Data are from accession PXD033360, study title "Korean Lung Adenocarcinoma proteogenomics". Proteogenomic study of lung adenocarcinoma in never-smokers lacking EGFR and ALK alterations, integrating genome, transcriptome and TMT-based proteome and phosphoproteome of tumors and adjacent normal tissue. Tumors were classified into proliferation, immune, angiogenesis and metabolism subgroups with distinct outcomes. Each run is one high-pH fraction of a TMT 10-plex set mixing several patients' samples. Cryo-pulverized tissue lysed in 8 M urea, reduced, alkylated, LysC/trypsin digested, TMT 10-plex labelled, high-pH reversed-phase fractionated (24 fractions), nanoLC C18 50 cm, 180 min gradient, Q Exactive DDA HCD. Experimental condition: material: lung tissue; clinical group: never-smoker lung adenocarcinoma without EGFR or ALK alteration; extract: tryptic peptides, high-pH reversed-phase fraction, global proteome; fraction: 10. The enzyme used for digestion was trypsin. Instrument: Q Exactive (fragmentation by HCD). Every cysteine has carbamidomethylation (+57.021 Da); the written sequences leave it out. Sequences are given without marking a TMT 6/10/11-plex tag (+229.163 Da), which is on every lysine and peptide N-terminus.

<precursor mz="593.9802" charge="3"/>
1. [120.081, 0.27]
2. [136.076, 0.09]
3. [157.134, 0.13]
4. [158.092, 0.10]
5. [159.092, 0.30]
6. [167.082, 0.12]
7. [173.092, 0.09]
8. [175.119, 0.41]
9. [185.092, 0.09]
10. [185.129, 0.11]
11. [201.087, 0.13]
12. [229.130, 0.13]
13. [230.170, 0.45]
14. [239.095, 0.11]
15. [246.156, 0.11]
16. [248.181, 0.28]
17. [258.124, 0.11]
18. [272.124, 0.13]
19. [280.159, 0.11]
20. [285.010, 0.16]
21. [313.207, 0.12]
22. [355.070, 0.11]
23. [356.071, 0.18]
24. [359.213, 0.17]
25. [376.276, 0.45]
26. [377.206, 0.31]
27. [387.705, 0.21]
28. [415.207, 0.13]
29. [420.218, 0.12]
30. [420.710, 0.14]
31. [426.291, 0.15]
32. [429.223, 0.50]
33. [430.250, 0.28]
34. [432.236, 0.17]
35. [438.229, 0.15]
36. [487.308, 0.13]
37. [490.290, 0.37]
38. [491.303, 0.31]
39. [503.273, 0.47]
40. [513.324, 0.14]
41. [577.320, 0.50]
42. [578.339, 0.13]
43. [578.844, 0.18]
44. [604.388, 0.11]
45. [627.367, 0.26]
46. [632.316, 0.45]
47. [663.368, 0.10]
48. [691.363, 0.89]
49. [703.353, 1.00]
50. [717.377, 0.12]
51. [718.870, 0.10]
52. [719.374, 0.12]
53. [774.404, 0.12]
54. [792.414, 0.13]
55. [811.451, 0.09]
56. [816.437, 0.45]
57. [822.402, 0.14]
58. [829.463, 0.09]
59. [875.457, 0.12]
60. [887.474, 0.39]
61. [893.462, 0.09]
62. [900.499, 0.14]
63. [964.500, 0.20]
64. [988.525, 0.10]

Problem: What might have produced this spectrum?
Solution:
* M[+15.9949]LSNTTAIAEAWAR (firm, 99%)

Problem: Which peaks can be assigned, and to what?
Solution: 157.134 = internal-AI-CO; 158.092 = y(1)-NH3; 159.092 = W immonium; 173.092 = internal-TA; 175.119 = y(1); 185.129 = internal-AI; 201.087 = internal-AE; 229.130 = y(2)-NH3; 230.170 = whole tag; 246.156 = y(2); 258.124 = internal-AW; 272.124 = internal-AEA; 377.206 = b(1); 415.207 = y(3)-NH3; 426.291 = b(2)-CH4SO; 432.236 = y(3); 490.290 = b(2); 503.273 = y(4); 513.324 = b(3)-CH4SO; 577.320 = b(3); 627.367 = b(4)-CH4SO; 632.316 = y(5); 663.368 = a(4); 691.363 = b(4); 703.353 = y(6); 774.404 = b(5)-H2O; 792.414 = b(5); 816.437 = y(7); 829.463 = b(6)-CH4SO; 875.457 = b(6)-H2O; 887.474 = y(8); 893.462 = b(6); 900.499 = b(7)-CH4SO; 964.500 = b(7); 988.525 = y(9)

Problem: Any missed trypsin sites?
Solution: The peptide contains none.

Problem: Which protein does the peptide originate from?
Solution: Tubulin alpha-1A chain (TUBA1A, Q71U36), residues 377 to 390; the same sequence is also encoded elsewhere (other genes: 5).

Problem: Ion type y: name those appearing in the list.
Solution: y1, y2, y3, y4, y5, y6, y7, y8 and y9.